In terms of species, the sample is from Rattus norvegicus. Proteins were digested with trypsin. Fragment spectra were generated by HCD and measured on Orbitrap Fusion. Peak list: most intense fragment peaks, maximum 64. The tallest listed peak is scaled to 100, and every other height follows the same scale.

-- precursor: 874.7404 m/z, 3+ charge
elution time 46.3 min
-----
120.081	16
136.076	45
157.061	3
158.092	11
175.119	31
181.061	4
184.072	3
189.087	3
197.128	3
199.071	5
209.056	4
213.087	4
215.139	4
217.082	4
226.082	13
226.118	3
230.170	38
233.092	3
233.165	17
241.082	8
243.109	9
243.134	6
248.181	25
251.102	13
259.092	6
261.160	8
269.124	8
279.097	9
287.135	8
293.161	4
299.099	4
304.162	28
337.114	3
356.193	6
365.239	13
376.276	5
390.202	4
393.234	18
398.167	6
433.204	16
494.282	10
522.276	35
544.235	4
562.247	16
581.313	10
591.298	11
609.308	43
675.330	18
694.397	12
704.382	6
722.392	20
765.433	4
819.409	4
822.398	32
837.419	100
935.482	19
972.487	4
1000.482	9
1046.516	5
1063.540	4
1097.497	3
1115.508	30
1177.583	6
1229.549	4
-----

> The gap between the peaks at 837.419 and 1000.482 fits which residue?
The residue mass of tyrosine (Y) is 163.063, which matches the gap of 163.063.

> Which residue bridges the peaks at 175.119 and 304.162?
The difference is 129.043, which corresponds to glutamate (E), residue mass 129.043.

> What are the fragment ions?
175.119 [y1 +R]; 304.162 [y2 +E]; 433.204 [y3 +E]; 562.247 [y4 +E]; 675.330 [y5 +L]; 822.398 [y6 +F]; 935.482 [y7 +L]; 1063.540 [y8 +Q]; 1177.583 [y9 +N]; 393.234 [b1 +(+229.16)-Y]; 522.276 [b2 +E]; 609.308 [b3 +S]; 722.392 [b4 +L]; 837.419 [b5 +D]; 1000.482 [b6 +Y]; 1115.508 [b7 +D]; 1229.549 [b8 +N]; 158.092 [y1-NH3]; 287.135 [y2-NH3]; 544.235 [y4-H2O]; 1046.516 [y8-NH3]; 591.298 [b3-H2O]; 704.382 [b4-H2O]; 819.409 [b5-H2O]; 1097.497 [b7-H2O]; 365.239 [a1]; 494.282 [a2]; 581.313 [a3]; 694.397 [a4]; 972.487 [a6]; 189.087 [internal ES-CO]; 199.071 [internal ES-H2O]; 215.139 [internal LE-CO]; 217.082 [internal ES]; 233.165 [internal LF-CO]; 241.082 [internal EE-H2O]; 243.109 [internal NQ]; 243.134 [internal LE]; 251.102 [internal DY-CO]; 259.092 [internal EE]; 261.160 [internal LF]; 279.097 [internal DY]; 356.193 [internal NQL]; 390.202 [internal FLE]; 120.081 [immonium F]; 136.076 [immonium Y]; 230.170 [cleaved tag]

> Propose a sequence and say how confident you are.
(+229.16)-YESLDYDNSENQLFLEEER, 0.99

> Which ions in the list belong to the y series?
y1, y2, y3, y4, y5, y6, y7, y8 and y9.

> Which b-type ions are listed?
b1, b2, b3, b4, b5, b6, b7 and b8.

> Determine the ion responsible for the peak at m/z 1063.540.
It is y8 at m/z 1063.540: the last 8 residues (QLFLEEER), charge 1+.